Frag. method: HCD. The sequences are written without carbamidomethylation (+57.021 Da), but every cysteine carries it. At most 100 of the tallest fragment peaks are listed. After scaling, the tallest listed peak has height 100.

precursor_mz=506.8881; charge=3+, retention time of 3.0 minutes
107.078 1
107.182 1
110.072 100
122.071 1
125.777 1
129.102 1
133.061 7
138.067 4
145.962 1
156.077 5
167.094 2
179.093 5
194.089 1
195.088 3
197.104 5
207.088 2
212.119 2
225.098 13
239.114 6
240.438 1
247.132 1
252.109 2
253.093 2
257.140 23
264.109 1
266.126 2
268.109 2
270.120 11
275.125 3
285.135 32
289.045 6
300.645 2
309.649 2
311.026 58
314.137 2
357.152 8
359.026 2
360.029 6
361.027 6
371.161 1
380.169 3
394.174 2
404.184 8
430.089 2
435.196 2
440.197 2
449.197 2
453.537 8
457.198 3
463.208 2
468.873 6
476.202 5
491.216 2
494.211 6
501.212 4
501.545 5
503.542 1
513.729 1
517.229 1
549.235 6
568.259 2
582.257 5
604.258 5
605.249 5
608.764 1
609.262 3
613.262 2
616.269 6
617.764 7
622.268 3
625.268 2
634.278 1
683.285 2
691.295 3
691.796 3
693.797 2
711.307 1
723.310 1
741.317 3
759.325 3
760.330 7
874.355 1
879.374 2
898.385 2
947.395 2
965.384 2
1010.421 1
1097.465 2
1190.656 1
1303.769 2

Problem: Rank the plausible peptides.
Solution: HFHSHNHQHSHN
Posterior probability: 0.99

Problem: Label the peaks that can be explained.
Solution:
110.072 Imm-H
285.135 b2+
257.140 a2+
225.098 internal-HS
270.120 y2+
404.184 b3-H2O+
357.152 y3+
133.061 y1+
617.764 y10++
760.330 b6+
549.235 y9++
494.211 y4+
616.269 b10-H2O++
605.249 y5-NH3+
501.545 precursor-NH3+++ isotope
476.202 y4-H2O+
604.258 y5-H2O+
197.104 internal-HS-CO
501.212 precursor-NH3+++
691.796 y11++ isotope
759.325 y6+
741.317 y6-H2O+
622.268 y5+
380.169 y6++
691.295 y11++
207.088 internal-HS-H2O
1097.465 y9+
449.197 b7++
625.268 b10++
253.093 y2-NH3+
252.109 y2-H2O+
879.374 b7-H2O+
491.216 b4-H2O+
440.197 b7-H2O++
266.126 internal-HQ
693.797 b11++
1010.421 y8+
517.229 internal-HNHQ
371.161 y6-H2O++
608.764 y10-H2O++

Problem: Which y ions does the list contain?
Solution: y1, y2, y3, y4, y5, y6, y8, y9, y10 and y11.

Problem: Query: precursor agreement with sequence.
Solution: With a calculated m/z of 506.8876, the error comes to +1.0 ppm.